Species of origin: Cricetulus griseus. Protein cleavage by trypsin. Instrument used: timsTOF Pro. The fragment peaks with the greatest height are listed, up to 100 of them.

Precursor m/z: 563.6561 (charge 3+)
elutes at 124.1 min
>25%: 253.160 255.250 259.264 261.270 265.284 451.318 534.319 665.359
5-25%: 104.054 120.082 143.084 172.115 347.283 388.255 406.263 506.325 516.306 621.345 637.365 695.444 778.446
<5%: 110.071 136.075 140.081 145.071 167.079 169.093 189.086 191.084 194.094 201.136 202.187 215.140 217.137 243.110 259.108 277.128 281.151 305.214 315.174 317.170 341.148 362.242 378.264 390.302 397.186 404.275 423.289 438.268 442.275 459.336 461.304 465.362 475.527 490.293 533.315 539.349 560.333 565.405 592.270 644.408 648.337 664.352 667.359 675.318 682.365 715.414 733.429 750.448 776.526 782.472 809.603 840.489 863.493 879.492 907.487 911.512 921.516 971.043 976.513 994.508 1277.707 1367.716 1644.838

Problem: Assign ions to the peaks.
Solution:
104.054: imm(M)
305.214: intact tag
378.264: a1
406.263: b1
451.318: y1
506.325: a2
516.306: b2-H2O
534.319: b2
637.365: a3
648.337: b3-NH3
665.359: b3
695.444: y3
750.448: a4
778.446: b4
782.472: y4
879.492: a5
907.487: b5
911.512: y5
976.513: b6-H2O
994.508: b6

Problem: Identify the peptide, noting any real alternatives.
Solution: (tmtpro)-TQMLESMIK(tmtpro)
Match confidence: 99%
Other contenders: none in contention

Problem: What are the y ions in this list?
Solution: y1, y3, y4 and y5.

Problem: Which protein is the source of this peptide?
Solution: Pyruvate kinase (Pkm, A0A9J7K853), residues 388 to 396 (shared; other genes: 8).

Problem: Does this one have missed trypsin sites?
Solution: No.

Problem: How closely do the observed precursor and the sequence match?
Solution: The computed m/z is 563.6572; the error is therefore -2.0 ppm.